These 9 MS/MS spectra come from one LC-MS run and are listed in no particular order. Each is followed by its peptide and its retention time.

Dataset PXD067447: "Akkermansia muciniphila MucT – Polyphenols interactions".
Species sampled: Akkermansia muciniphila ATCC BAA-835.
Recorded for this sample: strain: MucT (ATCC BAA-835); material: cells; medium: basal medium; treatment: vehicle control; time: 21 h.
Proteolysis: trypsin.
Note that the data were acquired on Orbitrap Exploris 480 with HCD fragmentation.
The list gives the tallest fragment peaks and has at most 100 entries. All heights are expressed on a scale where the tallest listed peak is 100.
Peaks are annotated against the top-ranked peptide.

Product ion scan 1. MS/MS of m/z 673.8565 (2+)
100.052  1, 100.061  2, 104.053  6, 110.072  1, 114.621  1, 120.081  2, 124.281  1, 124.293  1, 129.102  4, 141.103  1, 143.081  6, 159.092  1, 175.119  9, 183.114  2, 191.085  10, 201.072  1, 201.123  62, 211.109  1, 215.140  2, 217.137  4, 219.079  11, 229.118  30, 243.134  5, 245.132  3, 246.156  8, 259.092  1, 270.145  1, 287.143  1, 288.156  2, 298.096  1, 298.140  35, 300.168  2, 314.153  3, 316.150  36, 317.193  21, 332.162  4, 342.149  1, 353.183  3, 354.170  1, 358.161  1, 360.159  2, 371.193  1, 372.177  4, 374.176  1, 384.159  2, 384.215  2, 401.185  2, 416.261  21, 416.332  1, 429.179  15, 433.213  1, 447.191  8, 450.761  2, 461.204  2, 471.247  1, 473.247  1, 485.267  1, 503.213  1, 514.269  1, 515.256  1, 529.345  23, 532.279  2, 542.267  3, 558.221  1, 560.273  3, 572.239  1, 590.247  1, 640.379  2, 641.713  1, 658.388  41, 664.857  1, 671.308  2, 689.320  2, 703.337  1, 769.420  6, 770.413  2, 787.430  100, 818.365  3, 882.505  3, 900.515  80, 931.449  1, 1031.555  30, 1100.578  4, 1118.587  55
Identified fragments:
y1 +R	175.119
y2 +A	246.156
y3 +A	317.193
y4 +V	416.261
y5 +L	529.345
y6 +E	658.388
y7 +E	787.430
y8 +L	900.515
y8(2+)	450.761
y9 +M	1031.555
y10 +S	1118.587
b2 +DL	229.118
b3 +S	316.150
b4 +M	447.191
b5 +L	560.273
b6 +E	689.320
b7 +E	818.365
b8 +L	931.449
y3-NH3	300.168
y6-H2O	640.379
y7-H2O	769.420
y8-H2O	882.505
y10-H2O	1100.578
b2-H2O	211.109
b3-H2O	298.140
b4-H2O	429.179
b5-H2O	542.267
b6-H2O	671.308
a2	201.123
a3	288.156
a5	532.279
internal AA	143.081
internal SM-CO	191.085
internal LE-CO	215.140
internal ML-CO	217.137
internal SM	219.079
internal LE	243.134
internal ML	245.132
internal EE	259.092
internal LSM-H2O	314.153
internal LSM	332.162
internal LEE	372.177
internal MLE	374.176
internal SMLE	461.204
internal EELV	471.247
M immonium	104.053
Leading candidate: DLSMLEELVAAR (confidence 99%)
Retention time: 48.8 min

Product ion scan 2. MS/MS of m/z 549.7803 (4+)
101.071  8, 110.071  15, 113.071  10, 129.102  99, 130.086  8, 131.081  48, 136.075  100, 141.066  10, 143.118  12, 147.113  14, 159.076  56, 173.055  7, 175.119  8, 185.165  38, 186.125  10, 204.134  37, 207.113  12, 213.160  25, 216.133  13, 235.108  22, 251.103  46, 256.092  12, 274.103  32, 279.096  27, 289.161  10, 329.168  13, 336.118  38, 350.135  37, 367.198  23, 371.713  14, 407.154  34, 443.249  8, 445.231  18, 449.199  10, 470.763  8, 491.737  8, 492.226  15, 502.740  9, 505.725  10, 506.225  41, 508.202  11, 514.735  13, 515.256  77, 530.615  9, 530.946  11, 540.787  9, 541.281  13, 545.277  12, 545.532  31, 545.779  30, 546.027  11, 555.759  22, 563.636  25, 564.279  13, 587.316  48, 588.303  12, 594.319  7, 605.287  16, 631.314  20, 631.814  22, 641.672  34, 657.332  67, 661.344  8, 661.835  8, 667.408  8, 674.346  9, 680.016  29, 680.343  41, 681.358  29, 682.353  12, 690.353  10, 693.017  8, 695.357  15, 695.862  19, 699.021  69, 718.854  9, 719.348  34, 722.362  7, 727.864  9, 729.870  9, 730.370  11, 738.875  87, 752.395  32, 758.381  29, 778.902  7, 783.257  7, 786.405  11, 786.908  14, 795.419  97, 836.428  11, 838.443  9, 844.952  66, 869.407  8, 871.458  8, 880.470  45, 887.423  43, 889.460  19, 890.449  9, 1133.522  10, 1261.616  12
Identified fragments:
y1 +K	147.113
y2 +G	204.134
y3 +Y	367.198
y5 +NL	594.319
y6 +S	681.358
y7 +A	752.395
y8 +H	889.460
y8(2+)	445.231
y9(2+) +D	502.740
y10 +E	1133.522
y11 +K	1261.616
y11(2+)	631.314
y12(2+) +K	695.357
y13(2+) +S	738.875
y14(2+) +I	795.419
y14(3+)	530.615
y15(2+) +V	844.952
y15(3+)	563.636
y16(2+) +A	880.470
y16(3+)	587.316
y17(3+) +Y	641.672
y18(3+) +D	680.016
y19(3+) +G	699.021
b2 +TG	159.076
b3 +D	274.103
b5 +YA	508.202
b14(2+)	758.381
y1-H2O	129.102
y1-NH3	130.086
y2-H2O	186.125
y13-H2O(2+)	729.870
y13-NH3(2+)	730.370
y14-H2O(2+)	786.405
y14-NH3(2+)	786.908
y15-NH3(2+)	836.428
b2-H2O	141.066
b3-H2O	256.092
b11-NH3(2+)	588.303
a2	131.081
prec-H2O(4+)	545.277
internal GD	173.055
internal VI-CO	185.165
internal YA-CO	207.113
internal VI	213.160
internal SK	216.133
internal YA	235.108
internal DY-CO	251.103
internal DY	279.096
internal GDY	336.118
internal DYA	350.135
internal GDYA	407.154
H immonium	110.071
Y immonium	136.075
y14(3+) M+1	530.946
y11(2+) M+1	631.814
y12(2+) M+1	695.862
Leading candidate: TGDYAVISKKEDHASNLYGK (confidence 99%)
Retention time: 14.7 min

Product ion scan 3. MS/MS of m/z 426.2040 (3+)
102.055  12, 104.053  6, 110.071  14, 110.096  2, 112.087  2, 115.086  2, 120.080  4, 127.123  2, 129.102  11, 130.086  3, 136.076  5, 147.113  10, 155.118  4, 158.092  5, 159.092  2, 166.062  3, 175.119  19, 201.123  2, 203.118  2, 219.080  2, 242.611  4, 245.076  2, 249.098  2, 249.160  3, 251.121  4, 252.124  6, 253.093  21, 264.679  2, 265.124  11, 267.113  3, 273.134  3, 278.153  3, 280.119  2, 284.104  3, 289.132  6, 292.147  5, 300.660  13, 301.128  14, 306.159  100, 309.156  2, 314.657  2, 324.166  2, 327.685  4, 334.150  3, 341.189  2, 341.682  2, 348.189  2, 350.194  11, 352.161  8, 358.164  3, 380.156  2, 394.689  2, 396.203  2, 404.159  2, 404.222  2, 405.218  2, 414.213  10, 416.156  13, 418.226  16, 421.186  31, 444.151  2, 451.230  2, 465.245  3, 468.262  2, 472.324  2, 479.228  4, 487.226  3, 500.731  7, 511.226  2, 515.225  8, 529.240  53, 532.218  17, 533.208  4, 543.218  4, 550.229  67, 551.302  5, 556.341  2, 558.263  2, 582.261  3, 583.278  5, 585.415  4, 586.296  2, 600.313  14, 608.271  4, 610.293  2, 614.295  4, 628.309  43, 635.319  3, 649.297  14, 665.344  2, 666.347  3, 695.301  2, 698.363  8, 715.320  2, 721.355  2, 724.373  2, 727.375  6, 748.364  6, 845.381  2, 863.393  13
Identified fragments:
y1 +R	175.119
y2 +M	306.159
y3 +D	421.186
y4 +E	550.229
y5 +V	649.297
y6 +V	748.364
y7 +D	863.393
y8(2+) +H	500.731
y9(2+) +Y	582.261
b3 +LYH	414.213
b4 +D	529.240
b4(2+)	265.124
b5 +V	628.309
b5(2+)	314.657
b6 +V	727.375
y1-NH3	158.092
y2-NH3	289.132
y3-NH3	404.159
y4-H2O	532.218
y4-NH3	533.208
y7-H2O	845.381
b3-H2O	396.203
b4-H2O	511.226
b5-H2O	610.293
a2	249.160
a5	600.313
internal ED	245.076
internal HD	253.093
internal YH-CO	273.134
internal YH	301.128
internal HDV	352.161
internal YHD	416.156
internal HDVV	451.230
internal YHDV	515.225
E immonium	102.055
M immonium	104.053
H immonium	110.071
R-NH3 immonium	112.087
Y immonium	136.076
Leading candidate: LYHDVVEDMR (confidence 99%)
Retention time: 19.3 min

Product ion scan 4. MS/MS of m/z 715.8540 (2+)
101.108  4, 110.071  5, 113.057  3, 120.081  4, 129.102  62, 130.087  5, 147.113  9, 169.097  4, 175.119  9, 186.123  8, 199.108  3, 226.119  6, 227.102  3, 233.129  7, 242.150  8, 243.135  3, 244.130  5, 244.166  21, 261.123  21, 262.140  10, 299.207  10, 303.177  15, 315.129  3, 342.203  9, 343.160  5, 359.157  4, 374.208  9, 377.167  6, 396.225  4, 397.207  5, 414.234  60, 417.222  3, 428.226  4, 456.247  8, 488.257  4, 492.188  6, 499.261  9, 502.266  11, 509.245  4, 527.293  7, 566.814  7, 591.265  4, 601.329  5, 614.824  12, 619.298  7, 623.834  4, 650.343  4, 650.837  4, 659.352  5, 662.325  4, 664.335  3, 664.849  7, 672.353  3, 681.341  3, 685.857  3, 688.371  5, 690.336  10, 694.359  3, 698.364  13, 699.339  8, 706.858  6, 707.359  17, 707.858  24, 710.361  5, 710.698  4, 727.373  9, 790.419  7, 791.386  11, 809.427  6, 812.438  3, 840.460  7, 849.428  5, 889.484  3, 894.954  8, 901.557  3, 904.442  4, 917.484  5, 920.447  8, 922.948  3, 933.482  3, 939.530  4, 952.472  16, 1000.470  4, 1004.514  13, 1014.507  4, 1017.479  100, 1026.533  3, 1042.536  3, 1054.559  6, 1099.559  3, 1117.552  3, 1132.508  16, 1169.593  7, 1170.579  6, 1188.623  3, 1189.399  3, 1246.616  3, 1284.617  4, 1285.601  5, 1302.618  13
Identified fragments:
y1 +R	175.119
y4 +GAN	417.222
y5 +A	488.257
y6 +M	619.298
y7 +A	690.336
y8 +T	791.386
y10 +PE	1017.479
y10(2+)	509.245
y11 +D	1132.508
y13 +GI	1302.618
b2 +KG	186.123
b3 +I	299.207
b4 +D	414.234
b10	1014.507
y13-H2O	1284.617
y13-NH3	1285.601
b2-NH3	169.097
b4-H2O	396.225
b4-NH3	397.207
a1	101.108
prec-H2O(2+)	706.858
Leading candidate: KGIDPETAMAGANR (confidence 99%)
Retention time: 17.2 min

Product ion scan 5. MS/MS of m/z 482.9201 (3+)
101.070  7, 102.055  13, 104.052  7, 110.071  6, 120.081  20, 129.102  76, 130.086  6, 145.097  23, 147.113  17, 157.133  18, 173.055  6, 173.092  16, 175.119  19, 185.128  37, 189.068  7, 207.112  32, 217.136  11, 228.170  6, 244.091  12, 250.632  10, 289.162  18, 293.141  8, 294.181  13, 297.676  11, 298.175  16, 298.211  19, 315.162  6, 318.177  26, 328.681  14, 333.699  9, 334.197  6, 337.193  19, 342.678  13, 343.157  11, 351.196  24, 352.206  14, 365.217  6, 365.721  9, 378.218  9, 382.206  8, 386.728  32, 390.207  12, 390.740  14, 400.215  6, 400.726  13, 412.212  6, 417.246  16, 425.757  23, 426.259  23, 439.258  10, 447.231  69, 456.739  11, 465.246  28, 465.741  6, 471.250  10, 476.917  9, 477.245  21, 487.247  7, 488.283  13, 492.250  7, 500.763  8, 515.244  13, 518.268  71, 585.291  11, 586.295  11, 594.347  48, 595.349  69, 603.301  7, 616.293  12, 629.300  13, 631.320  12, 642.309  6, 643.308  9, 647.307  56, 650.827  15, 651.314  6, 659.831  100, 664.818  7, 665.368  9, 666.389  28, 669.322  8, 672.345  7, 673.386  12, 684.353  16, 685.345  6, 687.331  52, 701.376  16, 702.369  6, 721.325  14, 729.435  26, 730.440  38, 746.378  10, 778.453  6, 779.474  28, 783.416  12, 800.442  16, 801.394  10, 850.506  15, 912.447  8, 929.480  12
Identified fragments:
y1 +R	175.119
y3 +GG	289.162
y4 +T	390.207
y5 +G	447.231
y6 +A	518.268
y7 +E	647.307
y8 +V	746.378
y12(2+)	631.320
y13(2+) +G	659.831
b6	701.376
b6(2+)	351.196
b7 +V	800.442
b7(2+)	400.726
b8 +E	929.480
b8(2+)	465.246
b9(2+) +A	500.763
y6-H2O(2+)	250.632
y7-H2O	629.300
y13-H2O(2+)	650.827
y13-NH3(2+)	651.314
b5-NH3(2+)	293.141
b6-NH3	684.353
b6-NH3(2+)	342.678
b7-NH3	783.416
b8-NH3(2+)	456.739
b9-NH3(2+)	492.250
a6	673.386
prec-H2O(3+)	476.917
prec-NH3(3+)	477.245
E immonium	102.055
M immonium	104.052
Leading candidate: KGMREVVEAGTGGR (confidence 99%)
Retention time: 11.3 min

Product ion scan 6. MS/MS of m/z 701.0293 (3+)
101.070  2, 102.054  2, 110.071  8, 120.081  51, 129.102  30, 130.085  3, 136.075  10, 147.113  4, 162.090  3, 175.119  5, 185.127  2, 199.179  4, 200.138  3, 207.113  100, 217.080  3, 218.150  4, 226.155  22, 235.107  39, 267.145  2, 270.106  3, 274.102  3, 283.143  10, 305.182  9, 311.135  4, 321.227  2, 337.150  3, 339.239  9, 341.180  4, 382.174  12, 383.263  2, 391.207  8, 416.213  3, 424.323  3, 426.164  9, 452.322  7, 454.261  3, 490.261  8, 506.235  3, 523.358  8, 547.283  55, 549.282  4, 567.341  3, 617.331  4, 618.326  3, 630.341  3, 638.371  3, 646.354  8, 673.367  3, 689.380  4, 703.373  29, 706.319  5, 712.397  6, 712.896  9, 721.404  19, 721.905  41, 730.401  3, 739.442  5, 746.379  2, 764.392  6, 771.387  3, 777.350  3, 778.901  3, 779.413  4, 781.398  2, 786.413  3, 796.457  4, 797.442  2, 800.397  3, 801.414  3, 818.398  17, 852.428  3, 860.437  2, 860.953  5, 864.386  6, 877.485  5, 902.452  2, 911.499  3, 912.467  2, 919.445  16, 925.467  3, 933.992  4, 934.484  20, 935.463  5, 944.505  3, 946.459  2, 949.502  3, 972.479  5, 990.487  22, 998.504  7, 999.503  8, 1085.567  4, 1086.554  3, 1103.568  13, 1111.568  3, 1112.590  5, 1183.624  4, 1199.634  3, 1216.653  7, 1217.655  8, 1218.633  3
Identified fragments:
y1 +K	147.113
y2 +A	218.150
y3 +S	305.182
y5 +GQ	490.261
y6 +G	547.283
y7 +V	646.354
y8 +G	703.373
y9 +D	818.398
y10 +T	919.445
y11 +A	990.487
y12 +I	1103.568
y13 +L	1216.653
y15(2+) +PK	721.404
y18(2+) +FYD	933.992
b2 +SF	235.107
b3 +F	382.174
b8	998.504
y1-H2O	129.102
y1-NH3	130.085
y2-H2O	200.138
y4-NH3	416.213
y9-H2O	800.397
y11-H2O	972.479
y12-H2O	1085.567
y13-NH3	1199.634
y15-H2O(2+)	712.397
y15-NH3(2+)	712.896
y18-NH3(2+)	925.467
a2	207.113
internal IA	185.127
internal TD	217.080
internal PK	226.155
internal TDG	274.102
internal PKL	339.239
internal DPK	341.180
internal FYD	426.164
internal PKLI	452.322
internal PKLIA	523.358
Q immonium	101.070
F immonium	120.081
Y immonium	136.075
b8 M+1	999.503
y13 M+1	1217.655
Leading candidate: SFFYDPKLIATDGVGGQSAK (confidence 99%)
Retention time: 31.9 min

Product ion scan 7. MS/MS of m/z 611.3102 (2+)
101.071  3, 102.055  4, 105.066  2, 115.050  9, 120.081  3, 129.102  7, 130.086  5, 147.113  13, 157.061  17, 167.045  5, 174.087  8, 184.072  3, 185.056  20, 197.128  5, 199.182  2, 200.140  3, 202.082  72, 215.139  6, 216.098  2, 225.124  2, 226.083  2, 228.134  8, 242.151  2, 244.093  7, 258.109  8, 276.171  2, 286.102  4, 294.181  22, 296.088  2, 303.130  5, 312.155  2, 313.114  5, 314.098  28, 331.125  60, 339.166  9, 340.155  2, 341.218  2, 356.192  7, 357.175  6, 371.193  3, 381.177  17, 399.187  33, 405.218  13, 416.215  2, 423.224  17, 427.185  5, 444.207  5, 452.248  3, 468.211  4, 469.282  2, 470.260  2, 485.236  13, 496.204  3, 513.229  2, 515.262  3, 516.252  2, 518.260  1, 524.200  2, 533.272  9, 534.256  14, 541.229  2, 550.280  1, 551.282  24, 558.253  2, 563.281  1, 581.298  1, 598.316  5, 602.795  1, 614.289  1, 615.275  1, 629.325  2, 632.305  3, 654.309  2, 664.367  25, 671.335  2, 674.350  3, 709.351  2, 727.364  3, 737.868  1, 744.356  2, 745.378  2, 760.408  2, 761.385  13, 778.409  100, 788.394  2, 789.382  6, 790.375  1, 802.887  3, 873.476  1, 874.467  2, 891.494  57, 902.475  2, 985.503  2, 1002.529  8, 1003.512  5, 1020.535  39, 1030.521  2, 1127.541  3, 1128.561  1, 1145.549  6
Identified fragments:
y1 +K	147.113
y2 +F	294.181
y3 +E	423.224
y4 +Q	551.282
y5 +L	664.367
y6 +N	778.409
y7 +I	891.494
y8 +E	1020.535
b2 +SN	202.082
b3 +E	331.125
b4 +I	444.207
b5 +N	558.253
b6 +L	671.335
y1-H2O	129.102
y1-NH3	130.086
y2-H2O	276.171
y4-H2O	533.272
y4-NH3	534.256
y6-NH3	761.385
y7-H2O	873.476
y7-NH3	874.467
y8-H2O	1002.529
y8-NH3	1003.512
b2-H2O	184.072
b2-NH3	185.056
b3-H2O	313.114
b3-NH3	314.098
b4-NH3	427.185
b5-NH3	541.229
b6-NH3	654.309
a2	174.087
a3	303.130
a4	416.215
prec-NH3(2+)	602.795
internal IN-CO	200.140
internal NE-CO	216.098
internal NE-H2O	226.083
internal IN	228.134
internal LQ	242.151
internal NE	244.093
internal QE	258.109
internal NEI-H2O	339.166
internal INL	341.218
internal NLQ	356.192
internal NEI	357.175
internal LQE	371.193
internal EINL	470.260
internal NLQE	485.236
internal LQEF	518.260
Q immonium	101.071
E immonium	102.055
F immonium	120.081
Leading candidate: SNEINLQEFK (confidence 99%)
Retention time: 27.1 min

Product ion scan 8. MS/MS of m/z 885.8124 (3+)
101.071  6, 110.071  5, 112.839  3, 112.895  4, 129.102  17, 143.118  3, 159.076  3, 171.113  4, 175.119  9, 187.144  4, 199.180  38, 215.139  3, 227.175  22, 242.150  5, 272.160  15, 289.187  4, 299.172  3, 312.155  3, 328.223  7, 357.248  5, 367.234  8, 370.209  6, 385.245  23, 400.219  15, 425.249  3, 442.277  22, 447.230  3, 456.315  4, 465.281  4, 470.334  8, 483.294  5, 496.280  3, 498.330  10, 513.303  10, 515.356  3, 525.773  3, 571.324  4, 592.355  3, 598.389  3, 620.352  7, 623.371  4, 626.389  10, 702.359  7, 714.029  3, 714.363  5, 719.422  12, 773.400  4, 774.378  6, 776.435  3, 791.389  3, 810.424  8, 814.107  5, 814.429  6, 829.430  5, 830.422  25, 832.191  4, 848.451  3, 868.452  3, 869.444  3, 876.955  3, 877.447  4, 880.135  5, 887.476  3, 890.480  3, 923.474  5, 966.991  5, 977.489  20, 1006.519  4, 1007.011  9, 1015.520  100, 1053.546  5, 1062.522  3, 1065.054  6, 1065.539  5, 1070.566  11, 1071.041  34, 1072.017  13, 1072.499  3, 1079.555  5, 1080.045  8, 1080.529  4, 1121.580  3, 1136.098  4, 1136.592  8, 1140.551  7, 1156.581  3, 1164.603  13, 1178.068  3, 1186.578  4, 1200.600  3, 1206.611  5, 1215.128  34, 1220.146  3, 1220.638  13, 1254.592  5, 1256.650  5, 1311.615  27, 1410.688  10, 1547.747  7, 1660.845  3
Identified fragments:
y1 +R	175.119
y4 +PAV	442.277
y5 +E	571.324
y6 +M	702.359
y7 +A	773.400
y8 +G	830.422
y9 +F	977.489
y10 +Y	1140.551
y11 +N	1254.592
y12 +G	1311.615
y13 +V	1410.688
y14 +H	1547.747
y14(2+)	774.378
y15 +L	1660.845
y17(2+) +GK	923.474
y18(2+) +S	966.991
y19(2+) +P	1015.520
y20(2+) +Q	1079.555
y21(2+) +L	1136.098
y22(2+) +G	1164.603
y23(2+) +T	1215.128
y23(3+)	810.424
b2 +II	227.175
b3 +T	328.223
b4 +G	385.245
b5 +L	498.330
b6 +Q	626.389
b12(2+)	623.371
y4-NH3	425.249
y19-H2O(2+)	1006.519
y19-NH3(2+)	1007.011
y20-NH3(2+)	1071.041
y23-NH3(2+)	1206.611
b4-H2O	367.234
a2	199.180
a4	357.248
a5	470.334
a6	598.389
prec-NH3(3+)	880.135
internal GL-CO	143.118
internal TG	159.076
internal GL	171.113
internal IT-CO	187.144
internal IT	215.139
internal LQ	242.150
internal ITG	272.160
internal GLQ	299.172
internal PSGK	370.209
internal TGLQ	400.219
internal PSGKL	483.294
internal PSGKLH	620.352
Q immonium	101.071
H immonium	110.071
y21(2+) M+1	1136.592
Leading candidate: IITGLQPSGKLHVGNYFGAMEPAVR (confidence 99%)
Retention time: 31.2 min

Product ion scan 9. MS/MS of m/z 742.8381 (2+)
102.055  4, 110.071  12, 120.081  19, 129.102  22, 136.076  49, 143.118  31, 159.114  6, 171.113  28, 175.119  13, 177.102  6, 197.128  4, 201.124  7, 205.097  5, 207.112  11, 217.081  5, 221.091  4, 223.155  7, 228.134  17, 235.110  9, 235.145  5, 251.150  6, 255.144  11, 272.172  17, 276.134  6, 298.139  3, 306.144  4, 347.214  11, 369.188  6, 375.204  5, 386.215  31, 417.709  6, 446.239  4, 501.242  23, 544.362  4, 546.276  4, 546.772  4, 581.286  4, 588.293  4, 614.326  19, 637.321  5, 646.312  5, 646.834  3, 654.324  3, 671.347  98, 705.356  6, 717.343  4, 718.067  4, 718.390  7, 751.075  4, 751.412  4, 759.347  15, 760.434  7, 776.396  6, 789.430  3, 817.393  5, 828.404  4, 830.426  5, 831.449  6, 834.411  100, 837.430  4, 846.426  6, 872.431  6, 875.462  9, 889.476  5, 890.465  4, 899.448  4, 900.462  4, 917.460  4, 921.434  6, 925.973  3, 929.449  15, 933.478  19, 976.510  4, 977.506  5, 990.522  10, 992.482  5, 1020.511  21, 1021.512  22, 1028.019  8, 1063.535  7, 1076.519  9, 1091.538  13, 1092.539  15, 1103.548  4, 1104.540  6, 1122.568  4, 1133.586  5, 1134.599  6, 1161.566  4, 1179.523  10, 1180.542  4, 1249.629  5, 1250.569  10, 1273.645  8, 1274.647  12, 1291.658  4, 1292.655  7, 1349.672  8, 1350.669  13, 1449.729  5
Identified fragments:
y1 +R	175.119
y3 +YY	501.242
y6 +GNS	759.347
y7 +I	872.431
y8 +G	929.449
y9 +F	1076.519
y10 +C	1179.523
y11 +A	1250.569
b2 +AY	235.110
b3 +A	306.144
a2	207.112
F immonium	120.081
Y immonium	136.076
Leading candidate: AYACFGIGNSYYR (confidence 99%)
Probably co-isolated: VAGFASDKVTDLSVYGLDNPR (3+), giving b2 171.113, b3 228.134, y2 272.172, b4 375.204, y3 386.215, b5 446.239, y5 614.326, y6 671.347, b8 776.396, y7 834.411, b9 875.462, y8 933.478, b10 976.510, y9 1020.511, b11 1091.538, b13 1291.658, y12 1349.672
Retention time: 32.0 min